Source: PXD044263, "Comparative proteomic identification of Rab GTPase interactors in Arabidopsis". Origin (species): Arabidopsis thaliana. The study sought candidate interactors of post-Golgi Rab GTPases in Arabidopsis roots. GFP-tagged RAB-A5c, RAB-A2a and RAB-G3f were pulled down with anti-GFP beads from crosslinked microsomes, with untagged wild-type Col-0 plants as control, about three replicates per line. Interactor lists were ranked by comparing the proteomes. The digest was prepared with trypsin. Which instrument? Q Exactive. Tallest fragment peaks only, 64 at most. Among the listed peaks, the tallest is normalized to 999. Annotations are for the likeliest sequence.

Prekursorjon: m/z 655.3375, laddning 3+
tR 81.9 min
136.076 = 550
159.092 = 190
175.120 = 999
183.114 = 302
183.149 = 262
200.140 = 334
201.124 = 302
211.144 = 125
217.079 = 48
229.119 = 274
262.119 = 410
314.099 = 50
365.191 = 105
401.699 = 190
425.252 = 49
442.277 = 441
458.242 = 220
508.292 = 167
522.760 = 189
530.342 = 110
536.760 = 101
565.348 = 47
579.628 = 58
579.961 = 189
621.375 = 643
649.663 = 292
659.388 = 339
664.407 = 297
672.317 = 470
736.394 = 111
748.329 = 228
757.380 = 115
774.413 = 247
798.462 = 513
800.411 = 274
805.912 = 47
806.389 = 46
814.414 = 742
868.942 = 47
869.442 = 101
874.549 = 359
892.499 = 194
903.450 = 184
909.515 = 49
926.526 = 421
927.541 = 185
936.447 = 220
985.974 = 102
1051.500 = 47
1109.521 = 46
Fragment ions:
ion	m/z
y1 +R	175.120
y4 +GIY	508.292
y5 +L	621.375
y6 +D	736.394
y8 +GV	892.499
y14^2+	800.411
y15^2+ +H	868.942
y15^3+	579.628
b3 +NLH	365.191
b9^2+	536.760
b12^2+ +GVD	672.317
b14^2+ +LG	757.380
b7-H2O	774.413
a2	200.140
p-NH3^3+	649.663
Y immonium	136.076
Likeliest peptide: NLHVLSQLEGVDLGIYR with a potassium ion in place of a proton (+37.956 Da); the site is not settled [highly likely, 90%]